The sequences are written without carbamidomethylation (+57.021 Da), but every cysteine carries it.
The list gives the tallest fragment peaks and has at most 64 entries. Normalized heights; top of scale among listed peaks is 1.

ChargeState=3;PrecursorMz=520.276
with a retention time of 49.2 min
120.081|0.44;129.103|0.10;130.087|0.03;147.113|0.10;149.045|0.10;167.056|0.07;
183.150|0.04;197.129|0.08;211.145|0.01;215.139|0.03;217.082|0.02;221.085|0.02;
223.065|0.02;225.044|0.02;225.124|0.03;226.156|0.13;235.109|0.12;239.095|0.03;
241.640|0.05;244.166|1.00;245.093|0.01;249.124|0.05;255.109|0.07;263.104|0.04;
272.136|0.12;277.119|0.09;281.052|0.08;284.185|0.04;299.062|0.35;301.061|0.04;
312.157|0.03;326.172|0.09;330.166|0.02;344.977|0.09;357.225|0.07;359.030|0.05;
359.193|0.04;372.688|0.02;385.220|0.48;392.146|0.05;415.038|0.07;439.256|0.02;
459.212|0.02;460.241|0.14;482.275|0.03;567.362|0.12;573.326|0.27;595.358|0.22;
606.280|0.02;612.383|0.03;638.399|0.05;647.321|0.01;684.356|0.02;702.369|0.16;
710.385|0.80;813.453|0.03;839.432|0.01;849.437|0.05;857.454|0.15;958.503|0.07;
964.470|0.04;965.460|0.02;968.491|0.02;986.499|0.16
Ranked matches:
1) DRLPIDFEITDPK: near certain
Formula: C70H111N17O23
Explained intensity: 82%
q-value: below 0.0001
Measured neutral mass: 1557.806 Da
Residues whose order the peaks leave open: D1-R2
What each peak is: immonium F 120.081; y1-H2O 129.103; y1-NH3 130.087; y1 147.113; internal-LP-CO 183.150; internal-IT-H2O 197.129; internal-LP 211.145; internal-IT 215.139; internal-TD 217.082; y2-H2O 226.156; internal-DF-CO 235.109; b4++ 241.640; y2 244.166; internal-FE-CO 249.124; b2-NH3 255.109; internal-DF 263.104; b2 272.136; internal-FE 277.119; internal-ITD-H2O 312.157; internal-PID 326.172; internal-ITD 330.166; a3 357.225; y3 359.193; b3 385.220; internal-DFE 392.146; internal-LPID 439.256; internal-EITD 459.212; y4 460.241; b4 482.275; a5 567.362; y5 573.326; b5 595.358; y6-H2O 684.356; y6 702.369; b6 710.385; y7 849.437; b7 857.454; a8 958.503; y8 964.470; b8-H2O 968.491; b8 986.499

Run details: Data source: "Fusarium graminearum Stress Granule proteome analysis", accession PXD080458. Source organism: Fusarium graminearum. The study characterises heat shock-induced stress granule-like structures in the wheat pathogen Fusarium graminearum, using purification followed by RNA-seq and proteomics. Proteins in the stress granule-enriched fraction were compared with whole-cell lysate under heat shock to find putative stress granule components, such as the mRNA export factor FgYra1. Conditions of this sample: extract: stress granule-enriched fraction. The protein sample was treated with trypsin for digestion. Tandem mass spectra were obtained on Q Exactive.